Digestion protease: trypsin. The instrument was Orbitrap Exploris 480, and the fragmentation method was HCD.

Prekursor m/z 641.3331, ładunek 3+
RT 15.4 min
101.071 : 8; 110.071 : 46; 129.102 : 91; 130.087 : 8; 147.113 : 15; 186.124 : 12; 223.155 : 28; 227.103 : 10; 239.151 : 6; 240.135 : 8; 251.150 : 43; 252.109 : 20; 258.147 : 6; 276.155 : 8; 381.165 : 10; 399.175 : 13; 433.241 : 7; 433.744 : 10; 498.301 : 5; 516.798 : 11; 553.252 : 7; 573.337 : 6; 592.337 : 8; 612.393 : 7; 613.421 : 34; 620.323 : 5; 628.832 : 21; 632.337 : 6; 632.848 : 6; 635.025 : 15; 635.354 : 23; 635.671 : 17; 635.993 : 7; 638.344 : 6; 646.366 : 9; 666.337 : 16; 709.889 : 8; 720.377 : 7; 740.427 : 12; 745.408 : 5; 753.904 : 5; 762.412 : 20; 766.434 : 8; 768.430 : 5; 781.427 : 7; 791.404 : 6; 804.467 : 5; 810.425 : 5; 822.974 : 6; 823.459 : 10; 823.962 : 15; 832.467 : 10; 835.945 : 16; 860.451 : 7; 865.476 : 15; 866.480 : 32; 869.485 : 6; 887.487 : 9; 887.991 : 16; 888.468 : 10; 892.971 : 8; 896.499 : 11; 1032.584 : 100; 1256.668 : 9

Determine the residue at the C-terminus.
Residue: lysine (K).

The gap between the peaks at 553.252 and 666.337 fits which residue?
The gap is 113.085, which matches leucine or isoleucine (L/I), residue mass 113.084.

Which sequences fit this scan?
1. HNFPGLPNGKDNKDQLK	0.99

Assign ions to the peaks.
{"y(1)-H2O": 129.102, "H immonium": 110.071, "y(11)^2": 628.832, "y(14)^2": 762.412, "b(2)": 252.109, "y(15)^2": 835.945, "b(6)": 666.337, "y(1)": 147.113, "b(3)": 399.175, "b(3)-H2O": 381.165, "y(11)": 1256.668, "y(16)^2": 892.971, "y(1)-NH3": 130.087, "Q immonium": 101.071, "y(7)": 860.451, "b(5)": 553.252, "a(6)": 638.344, "y(11)-NH3^2": 620.323, "y(14)-NH3^2": 753.904, "y(6)": 745.408}

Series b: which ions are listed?
b2, b3, b5 and b6.

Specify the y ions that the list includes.
y1, y6, y7, y11, y14, y15 and y16.